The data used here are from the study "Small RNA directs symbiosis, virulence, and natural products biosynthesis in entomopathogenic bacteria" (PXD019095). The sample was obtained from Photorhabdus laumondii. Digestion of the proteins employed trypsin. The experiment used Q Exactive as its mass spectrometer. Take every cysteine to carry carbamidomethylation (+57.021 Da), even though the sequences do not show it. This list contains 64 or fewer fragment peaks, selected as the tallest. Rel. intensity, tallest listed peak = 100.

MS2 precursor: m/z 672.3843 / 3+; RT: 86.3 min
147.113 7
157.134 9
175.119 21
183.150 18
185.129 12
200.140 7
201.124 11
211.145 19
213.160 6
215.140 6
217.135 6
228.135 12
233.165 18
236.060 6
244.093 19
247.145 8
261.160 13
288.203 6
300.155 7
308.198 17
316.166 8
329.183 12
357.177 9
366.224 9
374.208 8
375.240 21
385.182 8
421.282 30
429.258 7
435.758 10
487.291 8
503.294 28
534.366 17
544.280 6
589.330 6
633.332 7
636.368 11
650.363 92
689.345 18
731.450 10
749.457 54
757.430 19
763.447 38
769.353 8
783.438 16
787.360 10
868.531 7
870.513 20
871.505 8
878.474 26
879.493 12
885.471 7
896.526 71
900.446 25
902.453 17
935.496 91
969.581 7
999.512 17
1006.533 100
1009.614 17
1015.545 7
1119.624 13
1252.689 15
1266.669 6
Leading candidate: LPPILSQFLAGDIFQSIR (confident, 99%)
Mods: none
Molecular formula: C95H151N23O25
Calculated monoisotopic mass: 2014.1251 Da
Intensity explained: 73%
Cleavages seen: 15 of 17
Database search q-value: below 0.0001
Protein: Alpha-xenorhabdolysin family binary toxin subunit B (GPY51_04450, A0A6L9JFX8)
Protein positions: 67-84
Species: Photorhabdus laumondii
Precursor neutral mass: 2014.131 Da
Residues whose order the peaks leave open: L1-P2, S6-Q7
Assigned peaks: {"157.134": "internal LA-CO", "175.119": "y1+", "183.150": "a2+", "185.129": "internal LA", "201.124": "internal LS", "211.145": "b2+", "233.165": "internal FL-CO", "244.093": "internal AGD", "261.160": "internal FL", "288.203": "y2+", "308.198": "b3+", "329.183": "internal LSQ", "357.177": "internal LAGD", "375.240": "y3+", "421.282": "b4+", "503.294": "y4+", "534.366": "b5+", "633.332": "y5-NH3+", "636.368": "internal PPILSQ", "650.363": "y5+", "731.450": "b7-H2O+", "749.457": "b7+", "763.447": "y6+", "868.531": "a8+", "878.474": "y7+", "879.493": "b8-NH3+", "896.526": "b8+", "935.496": "y8+", "1006.533": "y9+", "1009.614": "b9+", "1119.624": "y10+", "1252.689": "b12+"}